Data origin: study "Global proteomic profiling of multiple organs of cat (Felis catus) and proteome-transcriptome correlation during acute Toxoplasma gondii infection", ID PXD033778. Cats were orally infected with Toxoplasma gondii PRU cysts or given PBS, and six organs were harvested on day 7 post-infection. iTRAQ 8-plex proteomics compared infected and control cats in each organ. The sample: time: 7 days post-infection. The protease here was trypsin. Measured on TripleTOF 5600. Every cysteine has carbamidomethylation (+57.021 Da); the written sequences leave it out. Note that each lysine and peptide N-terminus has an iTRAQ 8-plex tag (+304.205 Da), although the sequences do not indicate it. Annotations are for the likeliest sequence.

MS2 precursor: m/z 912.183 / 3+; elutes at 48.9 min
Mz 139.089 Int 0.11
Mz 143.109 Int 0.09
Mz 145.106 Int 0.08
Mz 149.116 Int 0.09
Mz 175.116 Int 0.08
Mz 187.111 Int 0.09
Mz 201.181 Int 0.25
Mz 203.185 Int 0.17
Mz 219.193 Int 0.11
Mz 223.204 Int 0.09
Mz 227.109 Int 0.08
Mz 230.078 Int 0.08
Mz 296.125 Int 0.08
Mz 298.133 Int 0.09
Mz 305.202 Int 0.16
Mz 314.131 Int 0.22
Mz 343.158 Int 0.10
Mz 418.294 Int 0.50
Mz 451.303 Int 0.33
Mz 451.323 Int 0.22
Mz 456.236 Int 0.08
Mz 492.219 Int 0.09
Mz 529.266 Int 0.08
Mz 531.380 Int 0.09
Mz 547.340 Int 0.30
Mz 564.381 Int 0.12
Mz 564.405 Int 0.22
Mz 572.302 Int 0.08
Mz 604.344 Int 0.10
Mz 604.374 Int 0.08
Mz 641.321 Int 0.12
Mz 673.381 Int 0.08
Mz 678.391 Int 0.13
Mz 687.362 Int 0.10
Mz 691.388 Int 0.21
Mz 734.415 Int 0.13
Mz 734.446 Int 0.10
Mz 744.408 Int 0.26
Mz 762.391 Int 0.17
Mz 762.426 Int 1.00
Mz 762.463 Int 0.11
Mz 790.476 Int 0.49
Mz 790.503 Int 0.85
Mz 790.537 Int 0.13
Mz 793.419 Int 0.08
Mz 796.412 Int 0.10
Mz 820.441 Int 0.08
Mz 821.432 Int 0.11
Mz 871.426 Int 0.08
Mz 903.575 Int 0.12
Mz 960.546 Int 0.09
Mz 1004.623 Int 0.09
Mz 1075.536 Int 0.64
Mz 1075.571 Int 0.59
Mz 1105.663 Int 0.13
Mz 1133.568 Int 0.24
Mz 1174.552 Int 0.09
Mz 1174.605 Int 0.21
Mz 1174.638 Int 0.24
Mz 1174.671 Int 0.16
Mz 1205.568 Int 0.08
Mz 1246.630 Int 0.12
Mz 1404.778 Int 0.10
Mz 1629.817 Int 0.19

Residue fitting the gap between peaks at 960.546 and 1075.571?
The observed gap, 115.025, agrees with the residue mass of aspartate (D), 115.027.

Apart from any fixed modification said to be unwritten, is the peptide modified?
No reportable modification.

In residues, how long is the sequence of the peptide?
Residues: 20.

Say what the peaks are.
- DN internal, 230.078
- b_1+, 418.294
- y_1+, 451.323
- b_2+, 547.340
- y_2+, 564.405
- b_4-H2O+, 673.381
- b_4+, 691.388
- b_5-H2O+, 744.408
- b_5+, 762.426
- y_4+, 790.503
- y_5+, 903.575
- b_7+, 960.546
- y_6+, 1004.623
- b_8+, 1075.571
- y_7+, 1105.663
- b_9+, 1174.638

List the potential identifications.
LEGSAPTDVLDNLTTIPELK
Confidence: 0.99

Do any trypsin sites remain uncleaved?
No missed sites.